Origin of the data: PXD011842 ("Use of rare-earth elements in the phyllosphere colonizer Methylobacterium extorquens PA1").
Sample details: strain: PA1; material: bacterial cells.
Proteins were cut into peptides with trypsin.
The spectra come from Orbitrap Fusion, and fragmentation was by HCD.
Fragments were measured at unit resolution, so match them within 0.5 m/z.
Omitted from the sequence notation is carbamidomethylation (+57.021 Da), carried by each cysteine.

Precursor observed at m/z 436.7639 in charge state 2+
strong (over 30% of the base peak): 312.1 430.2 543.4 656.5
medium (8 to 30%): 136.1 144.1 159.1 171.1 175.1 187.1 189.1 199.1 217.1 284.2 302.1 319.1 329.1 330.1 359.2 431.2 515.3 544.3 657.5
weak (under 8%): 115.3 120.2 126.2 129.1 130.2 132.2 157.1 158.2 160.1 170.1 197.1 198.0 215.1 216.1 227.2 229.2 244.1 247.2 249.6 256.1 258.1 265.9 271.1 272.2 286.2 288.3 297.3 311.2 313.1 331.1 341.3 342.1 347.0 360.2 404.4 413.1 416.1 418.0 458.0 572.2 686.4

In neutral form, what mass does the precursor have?
The calculation (m/z − 1.00728) × 2 returns 871.513 Da.

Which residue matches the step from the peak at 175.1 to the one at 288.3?
With a residue mass of 113.1, leucine or isoleucine (L/I) matches the gap of 113.2.

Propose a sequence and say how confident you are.
#1 DTLLAALR (99%)

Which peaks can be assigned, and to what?
430.2	y4
543.4	y5
312.1	b3-H2O
656.5	y6
199.1	b2-H2O
189.1	a2
359.2	y3
175.1	y1
544.3	y5 isotope
217.1	b2
431.2	y4 isotope
302.1	a3
657.5	y6 isotope
271.1	y2-NH3
288.3	y2
157.1	y1-H2O
360.2	y3 isotope

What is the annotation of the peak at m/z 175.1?
The signal at m/z 175.1 is annotated y1: the last residue (R), charge 1+.

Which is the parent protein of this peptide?
Uncharacterized protein (BK022_10285, A0A1S1P6N6), residues 14 to 21.